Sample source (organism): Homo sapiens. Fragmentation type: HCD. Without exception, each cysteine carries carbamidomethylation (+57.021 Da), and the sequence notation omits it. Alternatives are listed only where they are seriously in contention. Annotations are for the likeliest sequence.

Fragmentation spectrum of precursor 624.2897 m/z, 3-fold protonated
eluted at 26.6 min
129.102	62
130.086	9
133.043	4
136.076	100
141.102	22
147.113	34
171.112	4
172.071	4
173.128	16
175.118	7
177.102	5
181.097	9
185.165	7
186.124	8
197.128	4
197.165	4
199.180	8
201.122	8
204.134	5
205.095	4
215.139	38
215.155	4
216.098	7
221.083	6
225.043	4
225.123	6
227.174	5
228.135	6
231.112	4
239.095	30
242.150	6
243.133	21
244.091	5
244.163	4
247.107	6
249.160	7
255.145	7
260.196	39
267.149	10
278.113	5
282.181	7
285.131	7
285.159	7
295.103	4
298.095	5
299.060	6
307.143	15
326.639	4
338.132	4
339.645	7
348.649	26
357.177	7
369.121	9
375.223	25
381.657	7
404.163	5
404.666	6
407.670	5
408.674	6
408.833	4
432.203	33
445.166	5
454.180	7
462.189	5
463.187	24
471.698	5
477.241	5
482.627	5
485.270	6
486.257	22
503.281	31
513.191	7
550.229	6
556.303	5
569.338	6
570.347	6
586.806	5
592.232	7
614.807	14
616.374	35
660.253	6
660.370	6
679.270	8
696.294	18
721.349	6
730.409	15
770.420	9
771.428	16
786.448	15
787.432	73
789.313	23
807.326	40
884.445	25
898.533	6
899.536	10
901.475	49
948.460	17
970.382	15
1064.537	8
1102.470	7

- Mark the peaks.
  y1 147.113; y2 260.196; y3 375.223; y4 503.281; y5 616.374; y6 730.409; y7 787.432; y8 901.475; y9 1064.537; b3 432.203; b4 592.232; b5 679.270; b6 807.326; b6^2 404.163; b7 970.382; y1-H2O 129.102; y1-NH3 130.086; y4-H2O 485.270; y4-NH3 486.257; y8-NH3 884.445; b6-H2O 789.313; a2 267.149; internal NG 172.071; internal SQ 216.098; internal NL 228.135; internal LQ 242.150; internal QD 244.091; internal YN 278.113; internal HC 298.095; internal LQD 357.177; internal FHC 445.166; internal HCSQ 513.191; immonium C(cam) 133.043; immonium Y 136.076

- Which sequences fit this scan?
  FFHCSQYNGNLQDLK [99%]

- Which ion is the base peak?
  The signal at m/z 136.076 is annotated immonium Y: the immonium ion of tyrosine.

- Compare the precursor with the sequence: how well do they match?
  Calculated m/z: 624.2895; error: +0.2 ppm.

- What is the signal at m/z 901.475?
  m/z 901.475, ion y8, the last 8 residues (NGNLQDLK), charge 1+.